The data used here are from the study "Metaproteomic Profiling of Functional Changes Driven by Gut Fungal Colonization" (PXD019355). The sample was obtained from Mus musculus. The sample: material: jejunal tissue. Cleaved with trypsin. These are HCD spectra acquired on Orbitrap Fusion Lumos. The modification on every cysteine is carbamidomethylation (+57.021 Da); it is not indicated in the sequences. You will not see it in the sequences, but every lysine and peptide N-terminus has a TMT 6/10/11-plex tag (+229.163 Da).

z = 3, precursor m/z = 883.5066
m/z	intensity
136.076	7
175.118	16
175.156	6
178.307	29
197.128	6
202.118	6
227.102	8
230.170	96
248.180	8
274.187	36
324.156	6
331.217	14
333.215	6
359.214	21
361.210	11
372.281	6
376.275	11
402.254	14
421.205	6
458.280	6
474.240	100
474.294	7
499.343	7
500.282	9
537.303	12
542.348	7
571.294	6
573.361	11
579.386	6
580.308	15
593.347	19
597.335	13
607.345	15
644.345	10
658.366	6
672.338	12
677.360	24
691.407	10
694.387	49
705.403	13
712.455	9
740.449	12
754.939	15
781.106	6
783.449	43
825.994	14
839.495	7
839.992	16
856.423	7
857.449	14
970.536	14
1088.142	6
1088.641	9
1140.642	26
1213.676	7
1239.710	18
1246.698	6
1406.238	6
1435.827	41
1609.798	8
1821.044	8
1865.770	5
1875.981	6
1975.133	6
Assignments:
136.076 → immonium Y
175.118 → y1
197.128 → int(PV)
202.118 → y3^2+
227.102 → int(PE)
230.170 → intact tag
274.187 → y2
324.156 → int(PPE)
331.217 → a1
359.214 → b1
421.205 → int(PPPE)
474.240 → b2
500.282 → y4
542.348 → int(PSK)
571.294 → b3
579.386 → int(PVVGII)
580.308 → y5-NH3
597.335 → y5
607.345 → b7^2+
644.345 → a4
672.338 → b4
677.360 → y6-NH3
694.387 → y6
705.403 → b9^2+
740.449 → int(PTPSK)
754.939 → b10^2+
783.449 → b11^2+
839.992 → b12^2+
856.423 → b6
857.449 → y7
970.536 → y8
1088.142 → y18^2+
1088.641 → y18^2+ isotope
1140.642 → y10
1213.676 → b7
1239.710 → y11
1435.827 → y13
Best match: EDPTPSKPVVGIIYPPPEVR (prob. 0.99)
Mods: only the fixed ones
Molecular formula: C117[13C]8H200N26[15N]2O34
Share of listed intensity explained: 74%
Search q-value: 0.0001
Stretches of unproven order: P5-S6, P8-V9